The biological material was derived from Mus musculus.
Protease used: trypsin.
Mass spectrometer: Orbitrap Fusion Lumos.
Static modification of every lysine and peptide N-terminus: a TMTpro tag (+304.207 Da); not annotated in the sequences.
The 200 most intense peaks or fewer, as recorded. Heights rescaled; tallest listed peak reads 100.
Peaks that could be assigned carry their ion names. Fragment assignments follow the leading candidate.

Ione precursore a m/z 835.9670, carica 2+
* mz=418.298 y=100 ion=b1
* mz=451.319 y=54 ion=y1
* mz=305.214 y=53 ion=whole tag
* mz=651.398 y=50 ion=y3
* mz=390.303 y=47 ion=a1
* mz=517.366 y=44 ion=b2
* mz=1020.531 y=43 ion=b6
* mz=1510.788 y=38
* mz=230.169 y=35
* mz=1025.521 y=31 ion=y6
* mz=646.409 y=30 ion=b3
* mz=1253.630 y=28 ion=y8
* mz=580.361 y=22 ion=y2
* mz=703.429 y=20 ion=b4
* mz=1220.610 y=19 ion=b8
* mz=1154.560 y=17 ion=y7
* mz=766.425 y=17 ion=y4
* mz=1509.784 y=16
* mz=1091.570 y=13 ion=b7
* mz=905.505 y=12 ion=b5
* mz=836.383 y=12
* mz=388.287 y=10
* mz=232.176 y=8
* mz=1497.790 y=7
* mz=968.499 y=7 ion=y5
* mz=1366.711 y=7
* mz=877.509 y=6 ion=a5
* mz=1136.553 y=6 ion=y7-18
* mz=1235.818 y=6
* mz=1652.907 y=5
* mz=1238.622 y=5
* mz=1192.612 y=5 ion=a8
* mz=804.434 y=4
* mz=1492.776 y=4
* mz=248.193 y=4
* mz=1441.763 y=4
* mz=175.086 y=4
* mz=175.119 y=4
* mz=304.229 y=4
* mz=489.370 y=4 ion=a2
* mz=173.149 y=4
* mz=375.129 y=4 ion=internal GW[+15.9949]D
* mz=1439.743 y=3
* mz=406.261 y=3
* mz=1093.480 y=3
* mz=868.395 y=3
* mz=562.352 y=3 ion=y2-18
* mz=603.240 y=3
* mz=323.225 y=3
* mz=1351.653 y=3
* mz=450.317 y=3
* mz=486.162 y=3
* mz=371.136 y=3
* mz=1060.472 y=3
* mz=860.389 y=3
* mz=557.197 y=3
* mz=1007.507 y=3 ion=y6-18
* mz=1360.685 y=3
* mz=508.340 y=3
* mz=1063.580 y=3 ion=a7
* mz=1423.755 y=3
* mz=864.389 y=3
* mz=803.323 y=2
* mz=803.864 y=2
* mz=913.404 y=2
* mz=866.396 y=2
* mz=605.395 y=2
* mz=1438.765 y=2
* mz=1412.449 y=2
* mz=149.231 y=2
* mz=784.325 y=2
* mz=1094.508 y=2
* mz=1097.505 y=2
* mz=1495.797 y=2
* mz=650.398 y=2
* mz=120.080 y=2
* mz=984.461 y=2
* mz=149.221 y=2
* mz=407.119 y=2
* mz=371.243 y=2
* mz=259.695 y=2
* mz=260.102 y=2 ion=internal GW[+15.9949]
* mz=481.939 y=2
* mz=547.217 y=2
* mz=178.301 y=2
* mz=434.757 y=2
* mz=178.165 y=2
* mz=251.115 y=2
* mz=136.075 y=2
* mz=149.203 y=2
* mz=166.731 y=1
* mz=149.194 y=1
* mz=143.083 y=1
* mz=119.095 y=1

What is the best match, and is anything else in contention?
IVEGW[+15.9949]DAEK, probability 0.90

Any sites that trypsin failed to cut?
No.

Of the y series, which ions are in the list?
y1, y2, y3, y4, y5, y6, y7 and y8.

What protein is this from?
Prothrombin (F2, P19221), residues 361 to 369.

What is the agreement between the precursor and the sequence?
The calculated value is m/z 835.9659, and the resulting error is +1.3 ppm.